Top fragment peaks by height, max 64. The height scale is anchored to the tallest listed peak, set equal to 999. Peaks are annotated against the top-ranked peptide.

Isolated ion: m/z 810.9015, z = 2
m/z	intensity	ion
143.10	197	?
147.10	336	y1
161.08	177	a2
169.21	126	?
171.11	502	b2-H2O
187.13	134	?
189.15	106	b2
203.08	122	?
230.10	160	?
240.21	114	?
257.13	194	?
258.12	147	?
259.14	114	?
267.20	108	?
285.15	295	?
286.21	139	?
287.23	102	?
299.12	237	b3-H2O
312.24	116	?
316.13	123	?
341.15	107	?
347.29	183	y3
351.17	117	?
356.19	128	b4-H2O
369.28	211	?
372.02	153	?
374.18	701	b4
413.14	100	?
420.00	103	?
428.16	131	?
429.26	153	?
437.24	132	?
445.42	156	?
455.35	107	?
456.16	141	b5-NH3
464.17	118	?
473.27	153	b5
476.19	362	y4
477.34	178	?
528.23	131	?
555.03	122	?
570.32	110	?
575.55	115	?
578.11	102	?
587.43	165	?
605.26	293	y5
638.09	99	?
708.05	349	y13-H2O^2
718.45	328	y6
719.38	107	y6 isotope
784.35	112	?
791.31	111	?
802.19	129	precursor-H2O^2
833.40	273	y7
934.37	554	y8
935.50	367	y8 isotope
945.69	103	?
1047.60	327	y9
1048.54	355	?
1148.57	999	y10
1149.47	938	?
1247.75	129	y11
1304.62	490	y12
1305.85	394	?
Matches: {"STQGVTLTDLQ[Deamidated]EAEK": "very strong"}
PTMs: deamidation on Q11
Matched intensity: 52%
Bond coverage: 12 of 14
Source protein: Protein phosphatase 1 regulatory subunit 12A (PPP1R12A, O14974)
Location: 695-709
Organism: Homo sapiens

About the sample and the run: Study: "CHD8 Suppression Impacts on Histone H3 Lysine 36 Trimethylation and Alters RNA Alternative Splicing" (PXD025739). Sample origin: Homo sapiens. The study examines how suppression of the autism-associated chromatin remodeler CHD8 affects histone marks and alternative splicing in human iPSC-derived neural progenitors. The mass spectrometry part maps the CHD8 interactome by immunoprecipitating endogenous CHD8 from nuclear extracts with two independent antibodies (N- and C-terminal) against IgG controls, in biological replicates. Sample details: strain: iPSC-derived neural progenitor line GM8330-8; material: nuclear fraction; treatment: CHD8 immunoprecipitation (antibody NB100-60418, C-terminal); extract: co-immunoprecipitate, in-gel trypsin digest. The peptides result from digestion with trypsin. How were the spectra acquired? On Orbitrap Fusion, using HCD. Fragment masses are of low resolution, good to about 0.5 m/z.